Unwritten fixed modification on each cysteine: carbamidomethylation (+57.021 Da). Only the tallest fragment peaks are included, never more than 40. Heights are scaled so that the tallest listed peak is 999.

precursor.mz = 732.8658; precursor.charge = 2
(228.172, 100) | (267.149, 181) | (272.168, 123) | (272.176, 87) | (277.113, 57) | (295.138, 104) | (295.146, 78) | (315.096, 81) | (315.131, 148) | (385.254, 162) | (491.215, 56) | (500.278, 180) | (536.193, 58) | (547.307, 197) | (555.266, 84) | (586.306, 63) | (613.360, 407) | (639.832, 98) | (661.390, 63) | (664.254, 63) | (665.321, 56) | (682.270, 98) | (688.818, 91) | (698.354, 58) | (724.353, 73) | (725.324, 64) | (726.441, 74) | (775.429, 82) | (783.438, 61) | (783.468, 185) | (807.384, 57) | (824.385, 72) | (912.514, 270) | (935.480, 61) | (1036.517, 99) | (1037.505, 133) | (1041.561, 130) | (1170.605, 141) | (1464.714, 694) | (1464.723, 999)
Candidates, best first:
#1 FFEEEGILDIPR: probable, 90%
Mods: none; Formula: C68H101N15O21; Error: -8.6 ppm; Intensity explained: 54%; Protein: Transcriptional regulator, MerR family (Amuc_1161, B2URA1); Neutral mass: 1463.717 Da
Annotated peaks: 267.149 -> a2; 272.168 -> y2; 295.146 -> b2; 385.254 -> y3; 500.278 -> y4; 613.360 -> y5; 664.254 -> b5-H2O; 682.270 -> b5; 724.353 -> prec-NH3++; 726.441 -> y6; 783.468 -> y7; 912.514 -> y8; 1041.561 -> y9; 1170.605 -> y10; 1464.723 -> prec

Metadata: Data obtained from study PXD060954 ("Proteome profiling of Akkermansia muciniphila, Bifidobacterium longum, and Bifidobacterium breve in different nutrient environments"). The sample was taken from Akkermansia muciniphila ATCC BAA-835. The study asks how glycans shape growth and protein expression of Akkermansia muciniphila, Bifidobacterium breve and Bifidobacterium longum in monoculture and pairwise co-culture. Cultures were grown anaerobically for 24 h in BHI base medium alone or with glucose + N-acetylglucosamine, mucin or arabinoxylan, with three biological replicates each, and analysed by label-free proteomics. Enzyme used for proteolysis: trypsin. Acquisition was done on timsTOF Pro.